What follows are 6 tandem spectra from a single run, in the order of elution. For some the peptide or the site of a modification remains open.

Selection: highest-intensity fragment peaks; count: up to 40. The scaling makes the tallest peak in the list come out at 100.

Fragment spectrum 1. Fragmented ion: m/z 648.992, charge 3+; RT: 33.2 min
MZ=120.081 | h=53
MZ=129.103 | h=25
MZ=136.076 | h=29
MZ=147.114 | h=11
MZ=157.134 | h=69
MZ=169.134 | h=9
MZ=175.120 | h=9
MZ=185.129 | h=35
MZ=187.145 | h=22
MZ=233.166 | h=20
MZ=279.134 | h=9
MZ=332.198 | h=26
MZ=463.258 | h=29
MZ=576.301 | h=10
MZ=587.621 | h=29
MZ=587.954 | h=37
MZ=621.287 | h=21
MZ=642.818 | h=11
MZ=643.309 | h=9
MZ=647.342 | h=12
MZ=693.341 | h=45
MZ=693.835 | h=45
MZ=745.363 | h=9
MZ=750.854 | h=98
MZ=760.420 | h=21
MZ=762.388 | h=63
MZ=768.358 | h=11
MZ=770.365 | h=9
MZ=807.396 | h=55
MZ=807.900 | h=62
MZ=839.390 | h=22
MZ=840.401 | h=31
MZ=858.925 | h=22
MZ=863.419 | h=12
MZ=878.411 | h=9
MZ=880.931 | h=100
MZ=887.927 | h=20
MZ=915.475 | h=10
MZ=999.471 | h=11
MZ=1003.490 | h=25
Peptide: AIFIDTHNRN[+0.9840]SGAFQPR (prob. 75%) or AIFIDTHN[+0.9840]RNSGAFQPR (prob. 10%)
The doubt is over which residue is modified.
Annotated peaks, taking the likeliest candidate:
* 120.081 = imm. F
* 157.134 = a2
* 175.120 = y1
* 185.129 = b2
* 332.198 = b3
* 587.621 = y15 3+
* 587.954 = y15 3+ 13C
* 642.818 = y11 2+
* 693.341 = y12 2+
* 745.363 = y7-NH3
* 750.854 = y13 2+
* 762.388 = y7
* 807.396 = y14 2+
* 807.900 = y14 2+ 13C
* 880.931 = y15 2+

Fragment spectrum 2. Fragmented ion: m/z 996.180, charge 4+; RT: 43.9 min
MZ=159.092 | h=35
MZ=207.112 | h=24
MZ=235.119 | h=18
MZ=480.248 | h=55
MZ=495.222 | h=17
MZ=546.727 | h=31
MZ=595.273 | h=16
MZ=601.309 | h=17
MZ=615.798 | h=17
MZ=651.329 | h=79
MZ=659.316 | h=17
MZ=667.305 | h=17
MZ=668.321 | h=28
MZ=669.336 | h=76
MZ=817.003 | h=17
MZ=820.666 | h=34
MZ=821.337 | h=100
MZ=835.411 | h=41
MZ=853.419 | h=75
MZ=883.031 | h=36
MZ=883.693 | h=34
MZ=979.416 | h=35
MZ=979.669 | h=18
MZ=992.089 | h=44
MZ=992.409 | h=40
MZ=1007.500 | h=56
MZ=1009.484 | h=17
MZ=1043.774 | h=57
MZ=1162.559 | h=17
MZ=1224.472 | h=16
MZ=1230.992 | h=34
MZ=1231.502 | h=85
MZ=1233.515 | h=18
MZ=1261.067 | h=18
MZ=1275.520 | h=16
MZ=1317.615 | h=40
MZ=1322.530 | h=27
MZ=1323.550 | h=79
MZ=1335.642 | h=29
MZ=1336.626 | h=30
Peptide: SFPHSLPSPGPGSSPSPGPQDTWEWGGC[+57.0215]NHDMDFGEK (prob. 60%)
Annotated peaks:
* 159.092 = imm. W
* 207.112 = a2
* 235.119 = b4 2+
* 480.248 = y4
* 495.222 = int. PGPQD
* 546.727 = y9 2+
* 595.273 = y5
* 615.798 = b13-H2O 2+
* 651.329 = b6-H2O
* 659.316 = b14-H2O 2+
* 668.321 = b14 2+
* 669.336 = b6
* 835.411 = b8-H2O
* 853.419 = b8
* 883.031 = y23 3+
* 992.409 = y27 3+
* 1007.500 = b10
* 1043.774 = y29 3+
* 1275.520 = y22 2+
* 1317.615 = b14-H2O
* 1335.642 = b14

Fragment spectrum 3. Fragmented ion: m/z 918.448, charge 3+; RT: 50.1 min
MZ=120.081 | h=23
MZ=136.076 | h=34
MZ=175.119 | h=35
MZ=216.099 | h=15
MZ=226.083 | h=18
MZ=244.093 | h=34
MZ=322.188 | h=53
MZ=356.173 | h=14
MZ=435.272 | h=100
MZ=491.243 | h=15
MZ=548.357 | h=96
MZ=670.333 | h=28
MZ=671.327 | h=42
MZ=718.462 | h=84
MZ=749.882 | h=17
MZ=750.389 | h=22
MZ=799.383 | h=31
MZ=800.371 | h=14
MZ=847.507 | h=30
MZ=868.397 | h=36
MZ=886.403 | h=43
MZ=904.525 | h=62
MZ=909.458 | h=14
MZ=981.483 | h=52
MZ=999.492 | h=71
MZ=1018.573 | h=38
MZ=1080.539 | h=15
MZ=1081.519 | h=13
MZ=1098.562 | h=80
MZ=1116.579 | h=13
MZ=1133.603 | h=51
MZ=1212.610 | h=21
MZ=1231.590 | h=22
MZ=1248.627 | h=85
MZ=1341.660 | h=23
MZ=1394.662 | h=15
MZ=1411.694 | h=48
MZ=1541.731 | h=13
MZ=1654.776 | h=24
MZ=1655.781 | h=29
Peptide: FAHTNVESLVNEYDDNGEGIILFR with an M+1 precursor (prob. 90%)
Annotated peaks:
* 120.081 = imm. F
* 136.076 = imm. Y
* 175.119 = y1
* 216.099 = int. TN
* 226.083 = int. NE-H2O
* 244.093 = int. NE
* 322.188 = y2
* 356.173 = b3
* 435.272 = y3
* 491.243 = b9-H2O 2+
* 548.357 = y4
* 670.333 = b6
* 671.327 = b12 2+
* 718.462 = y6
* 799.383 = b7
* 847.507 = y7
* 868.397 = b8-H2O
* 886.403 = b8
* 904.525 = y8
* 981.483 = b9-H2O
* 999.492 = b9
* 1018.573 = y9
* 1098.562 = b10
* 1116.579 = y10-NH3
* 1133.603 = y10
* 1212.610 = b11
* 1231.590 = y11-NH3
* 1248.627 = y11
* 1341.660 = b12
* 1394.662 = y12-NH3
* 1411.694 = y12
* 1654.776 = y14
* 1655.781 = y14 13C

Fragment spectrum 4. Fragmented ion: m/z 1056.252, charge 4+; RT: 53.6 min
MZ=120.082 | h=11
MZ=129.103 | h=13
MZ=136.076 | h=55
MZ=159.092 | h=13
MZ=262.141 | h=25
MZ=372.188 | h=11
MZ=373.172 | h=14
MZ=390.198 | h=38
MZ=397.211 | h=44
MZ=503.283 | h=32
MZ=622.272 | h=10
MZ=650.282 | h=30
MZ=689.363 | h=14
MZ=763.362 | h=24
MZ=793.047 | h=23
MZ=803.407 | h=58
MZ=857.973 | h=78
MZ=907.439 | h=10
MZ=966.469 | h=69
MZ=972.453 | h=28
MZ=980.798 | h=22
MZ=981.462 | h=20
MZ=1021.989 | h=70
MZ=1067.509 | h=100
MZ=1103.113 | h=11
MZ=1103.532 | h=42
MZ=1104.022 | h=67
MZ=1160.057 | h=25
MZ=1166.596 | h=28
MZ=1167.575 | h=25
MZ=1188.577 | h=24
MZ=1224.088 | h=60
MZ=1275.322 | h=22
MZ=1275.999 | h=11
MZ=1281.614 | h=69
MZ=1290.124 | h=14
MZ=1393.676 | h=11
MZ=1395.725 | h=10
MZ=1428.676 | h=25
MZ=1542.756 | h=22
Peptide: YSGDNIIYKPPGHSAPDMVYLGAMTNFDVTYNWIQDK with an M+1 precursor (prob. 90%)
Annotated peaks:
* 120.082 = imm. F
* 129.103 = y1-H2O
* 136.076 = imm. Y
* 159.092 = imm. W
* 262.141 = y2
* 372.188 = y3-H2O
* 373.172 = y3-NH3
* 390.198 = y3
* 503.283 = y4
* 650.282 = b6
* 689.363 = y5
* 763.362 = b7
* 803.407 = y6
* 966.469 = y7
* 972.453 = b18 2+
* 980.798 = b27 3+
* 1021.989 = b19 2+
* 1067.509 = y8
* 1103.532 = b20 2+
* 1160.057 = b21 2+
* 1166.596 = y9
* 1188.577 = b22 2+
* 1224.088 = b23 2+
* 1281.614 = y10
* 1428.676 = y11

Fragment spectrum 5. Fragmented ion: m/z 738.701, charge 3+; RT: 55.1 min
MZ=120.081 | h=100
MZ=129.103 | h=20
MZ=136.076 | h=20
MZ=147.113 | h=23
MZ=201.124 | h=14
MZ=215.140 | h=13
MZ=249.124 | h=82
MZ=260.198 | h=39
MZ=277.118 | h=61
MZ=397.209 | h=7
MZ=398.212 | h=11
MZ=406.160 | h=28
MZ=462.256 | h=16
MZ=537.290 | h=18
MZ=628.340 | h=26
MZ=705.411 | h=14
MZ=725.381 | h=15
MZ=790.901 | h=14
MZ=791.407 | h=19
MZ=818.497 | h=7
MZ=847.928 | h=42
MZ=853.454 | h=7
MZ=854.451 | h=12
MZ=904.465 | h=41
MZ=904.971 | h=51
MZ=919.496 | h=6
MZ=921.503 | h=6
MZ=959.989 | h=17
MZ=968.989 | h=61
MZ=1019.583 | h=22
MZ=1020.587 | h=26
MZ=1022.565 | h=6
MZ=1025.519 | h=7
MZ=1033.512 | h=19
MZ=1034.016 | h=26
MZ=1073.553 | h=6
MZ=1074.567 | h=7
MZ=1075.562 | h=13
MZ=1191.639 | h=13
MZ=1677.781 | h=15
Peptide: FEELNMDLFRSTMKPVQ[+0.9840]K (prob. 85%)
Annotated peaks:
* 120.081 = imm. F
* 129.103 = y1-H2O
* 147.113 = y1
* 249.124 = a2
* 277.118 = b2
* 406.160 = b3
* 791.407 = y13 2+
* 904.971 = y15 2+
* 919.496 = y8
* 1034.016 = y17 2+

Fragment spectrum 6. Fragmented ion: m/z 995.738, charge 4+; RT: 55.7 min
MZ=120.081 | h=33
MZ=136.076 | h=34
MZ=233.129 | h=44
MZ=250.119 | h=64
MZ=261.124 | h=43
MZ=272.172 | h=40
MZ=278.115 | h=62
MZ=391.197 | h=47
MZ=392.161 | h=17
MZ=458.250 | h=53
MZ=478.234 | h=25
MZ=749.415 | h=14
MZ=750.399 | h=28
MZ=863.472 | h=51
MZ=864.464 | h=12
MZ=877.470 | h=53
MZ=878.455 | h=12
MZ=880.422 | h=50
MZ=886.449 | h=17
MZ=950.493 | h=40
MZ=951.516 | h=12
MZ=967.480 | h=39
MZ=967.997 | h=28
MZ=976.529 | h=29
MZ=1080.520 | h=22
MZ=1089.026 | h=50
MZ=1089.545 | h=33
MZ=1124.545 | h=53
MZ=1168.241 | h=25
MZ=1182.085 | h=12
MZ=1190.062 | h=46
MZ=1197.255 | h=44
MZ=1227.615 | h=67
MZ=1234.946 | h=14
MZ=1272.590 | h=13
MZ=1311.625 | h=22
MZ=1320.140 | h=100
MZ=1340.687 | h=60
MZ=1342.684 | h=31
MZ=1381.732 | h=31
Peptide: NYLSPTFKEFIPYMANEYNFQYELVQYKWPR with an M+1 precursor (prob. 90%)
Annotated peaks:
* 120.081 = imm. F
* 136.076 = imm. Y
* 233.129 = int. PY-CO
* 250.119 = a2
* 261.124 = int. PY
* 272.172 = y2
* 278.115 = b2
* 391.197 = b3
* 392.161 = int. PYM
* 458.250 = y3
* 478.234 = b4
* 749.415 = y5
* 877.470 = y6
* 880.422 = y20 3+
* 967.480 = y14 2+
* 976.529 = y7
* 1080.520 = b9
* 1089.026 = y16 2+
* 1124.545 = y17 2+
* 1190.062 = y18 2+
* 1227.615 = b10
* 1311.625 = y20-NH3 2+
* 1320.140 = y20 2+
* 1340.687 = b11
* 1381.732 = y10

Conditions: The analysed material came from Homo sapiens. The proteins had been digested by trypsin. The data were collected using HCD fragmentation.